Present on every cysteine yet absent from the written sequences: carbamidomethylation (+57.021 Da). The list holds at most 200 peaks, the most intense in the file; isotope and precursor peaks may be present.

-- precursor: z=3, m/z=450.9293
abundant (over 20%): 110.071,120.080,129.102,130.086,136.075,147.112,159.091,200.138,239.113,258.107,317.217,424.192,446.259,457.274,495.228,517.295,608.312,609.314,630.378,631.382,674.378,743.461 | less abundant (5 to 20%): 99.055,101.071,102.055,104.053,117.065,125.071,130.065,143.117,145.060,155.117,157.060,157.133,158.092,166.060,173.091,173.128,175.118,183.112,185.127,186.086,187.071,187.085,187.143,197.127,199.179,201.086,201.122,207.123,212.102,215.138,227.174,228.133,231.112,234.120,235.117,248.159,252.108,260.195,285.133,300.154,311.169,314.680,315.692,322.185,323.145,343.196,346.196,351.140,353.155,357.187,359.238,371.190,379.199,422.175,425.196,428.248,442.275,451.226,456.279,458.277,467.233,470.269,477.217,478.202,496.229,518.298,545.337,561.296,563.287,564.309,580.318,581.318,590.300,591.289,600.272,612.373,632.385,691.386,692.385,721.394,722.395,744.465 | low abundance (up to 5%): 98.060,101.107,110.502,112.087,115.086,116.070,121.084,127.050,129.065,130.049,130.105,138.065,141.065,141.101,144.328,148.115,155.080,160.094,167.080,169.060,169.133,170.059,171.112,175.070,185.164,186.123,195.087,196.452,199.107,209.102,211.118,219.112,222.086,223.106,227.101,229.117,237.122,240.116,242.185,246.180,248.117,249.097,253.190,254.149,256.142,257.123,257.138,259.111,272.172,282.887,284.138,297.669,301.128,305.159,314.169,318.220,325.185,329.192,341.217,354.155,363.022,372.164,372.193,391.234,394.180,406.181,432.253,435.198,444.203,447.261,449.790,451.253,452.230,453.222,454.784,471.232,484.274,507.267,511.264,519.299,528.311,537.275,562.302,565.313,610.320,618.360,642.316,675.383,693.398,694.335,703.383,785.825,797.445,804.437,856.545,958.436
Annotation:
147.112 → y1 +K
260.195 → y2 +L
317.217 → y3 +G
446.259 → y4 +E
517.295 → y5 +A
630.378 → y6 +L
315.692 → y6++
743.461 → y7 +I
856.545 → y8 +L
239.113 → b2 +TH
353.155 → b3 +N
424.192 → b4 +A
495.228 → b5 +A
248.117 → b5++
608.312 → b6 +L
721.394 → b7 +I
129.102 → y1-H2O
130.086 → y1-NH3
242.185 → y2-H2O
428.248 → y4-H2O
612.373 → y6-H2O
406.181 → b4-H2O
477.217 → b5-H2O
478.202 → b5-NH3
590.300 → b6-H2O
591.289 → b6-NH3
703.383 → b7-H2O
211.118 → a2
467.233 → a5
580.318 → a6
693.398 → a7
143.117 → int. GL-CO
157.133 → int. AL-CO
158.092 → int. NA-CO
169.060 → int. EG-H2O
171.112 → int. GL
173.091 → int. AE-CO
185.127 → int. AL
186.086 → int. NA
187.071 → int. EG
199.179 → int. LI-CO
201.086 → int. AE
227.174 → int. LI
252.108 → int. HN
257.123 → int. NAA
258.107 → int. AEG
300.154 → int. EGL
314.169 → int. LAE
323.145 → int. HNA
371.190 → int. LAEG
394.180 → int. HNAA
101.107 → imm K
102.055 → imm E
110.071 → imm H
148.115 → y1 isotope
240.116 → b2 isotope
259.111 → int. AEG isotope
318.220 → y3 isotope
372.193 → int. LAEG isotope
425.196 → b4 isotope
447.261 → y4 isotope
496.229 → b5 isotope
518.298 → y5 isotope
519.299 → y5 2nd isotope
581.318 → a6 isotope
609.314 → b6 isotope
610.320 → b6 2nd isotope
631.382 → y6 isotope
632.385 → y6 2nd isotope
722.395 → b7 isotope
744.465 → y7 isotope
Peptide matches:
- THNAALILAEGLK | 0.99
Mods: none; Formula: C60H103N17O18; Calculated mass: 1349.7667 Da; Cleavages seen: 11 of 12; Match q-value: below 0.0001; Protein: Glycine cleavage system P protein (GLDC, A0A671UIU6); Organism: Sparus aurata; Residues whose order the peaks leave open: T1-H2

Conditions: The biological source of the sample is Sparus aurata. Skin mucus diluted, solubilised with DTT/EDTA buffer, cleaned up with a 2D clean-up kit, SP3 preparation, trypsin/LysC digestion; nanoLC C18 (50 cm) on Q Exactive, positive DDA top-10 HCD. Experimental condition: material: skin mucus; treatment: repeated net-handling. Proteins were cut into peptides with trypsin. Instrument: Q Exactive.